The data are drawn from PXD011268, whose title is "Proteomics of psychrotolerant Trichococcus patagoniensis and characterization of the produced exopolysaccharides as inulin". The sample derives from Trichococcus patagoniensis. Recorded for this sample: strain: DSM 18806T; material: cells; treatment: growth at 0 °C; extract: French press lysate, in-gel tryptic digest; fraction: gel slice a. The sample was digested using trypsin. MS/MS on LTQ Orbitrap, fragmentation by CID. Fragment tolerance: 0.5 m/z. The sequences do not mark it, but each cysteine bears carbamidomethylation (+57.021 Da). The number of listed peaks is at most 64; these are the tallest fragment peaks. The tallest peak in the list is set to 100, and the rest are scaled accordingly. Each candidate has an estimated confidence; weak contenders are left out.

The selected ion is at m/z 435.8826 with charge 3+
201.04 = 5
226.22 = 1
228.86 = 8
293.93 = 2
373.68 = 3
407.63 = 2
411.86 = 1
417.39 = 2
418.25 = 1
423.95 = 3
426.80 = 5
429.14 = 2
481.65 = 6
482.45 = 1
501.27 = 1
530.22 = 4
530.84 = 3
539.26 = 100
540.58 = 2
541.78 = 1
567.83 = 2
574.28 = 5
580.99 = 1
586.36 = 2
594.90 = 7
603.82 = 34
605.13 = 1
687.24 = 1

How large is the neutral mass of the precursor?
The calculation (m/z − 1.00728) × 3 returns 1304.626 Da.

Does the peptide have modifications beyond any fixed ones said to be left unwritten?
Modifications to report: none.

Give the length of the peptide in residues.
It contains 11 residues.

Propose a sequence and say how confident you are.
VEDSETNDLKR
Estimated probability: 0.99
Other contenders: none

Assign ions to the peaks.
y6++: 373.68
y8++: 481.65
y9++: 539.26
y10++: 603.82
y9-H2O++: 530.22
y10-H2O++: 594.90
a2: 201.04

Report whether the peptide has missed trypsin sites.
The sequence shows 1: after K10.

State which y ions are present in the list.
y6, y8, y9 and y10.

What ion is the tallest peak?
m/z 539.26, ion y9++, the last 9 residues (DSETNDLKR), charge 2+.

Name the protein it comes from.
Uncharacterized protein (C8U37_10257, A0A2T5IQ44), residues 320 to 330.